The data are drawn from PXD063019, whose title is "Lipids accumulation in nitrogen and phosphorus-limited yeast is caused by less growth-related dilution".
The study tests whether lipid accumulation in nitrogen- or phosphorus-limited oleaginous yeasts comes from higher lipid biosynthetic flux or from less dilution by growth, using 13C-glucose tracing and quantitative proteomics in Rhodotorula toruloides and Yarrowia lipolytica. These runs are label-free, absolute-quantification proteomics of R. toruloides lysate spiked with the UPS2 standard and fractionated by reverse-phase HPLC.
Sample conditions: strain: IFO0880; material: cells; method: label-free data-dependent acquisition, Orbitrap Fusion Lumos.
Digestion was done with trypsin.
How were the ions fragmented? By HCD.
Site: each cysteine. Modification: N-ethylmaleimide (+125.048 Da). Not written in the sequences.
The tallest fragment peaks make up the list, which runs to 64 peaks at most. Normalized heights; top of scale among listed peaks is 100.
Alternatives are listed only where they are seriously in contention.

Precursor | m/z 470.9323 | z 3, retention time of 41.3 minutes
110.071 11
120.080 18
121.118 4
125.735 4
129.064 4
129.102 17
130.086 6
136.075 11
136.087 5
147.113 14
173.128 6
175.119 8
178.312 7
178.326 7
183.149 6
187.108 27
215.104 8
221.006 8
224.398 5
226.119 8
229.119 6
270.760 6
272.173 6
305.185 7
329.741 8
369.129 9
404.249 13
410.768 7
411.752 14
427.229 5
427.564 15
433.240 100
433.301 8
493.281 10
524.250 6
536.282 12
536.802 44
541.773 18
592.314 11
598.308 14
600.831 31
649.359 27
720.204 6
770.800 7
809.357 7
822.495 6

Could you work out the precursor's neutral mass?
With 1.00728 as the proton mass, (m/z − 1.00728) × 3 = 1409.775 Da.

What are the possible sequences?
IPQSYPLPSRPR (0.99)

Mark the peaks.
- imm Y, 136.075
- y1, 175.119
- a2, 183.149
- y2, 272.173
- y7 2+, 411.752
- y11 3+, 433.240
- y8 2+, 493.281
- y9 2+, 536.802
- y10-NH3 2+, 592.314
- y10 2+, 600.831
- y11 2+, 649.359
- y7, 822.495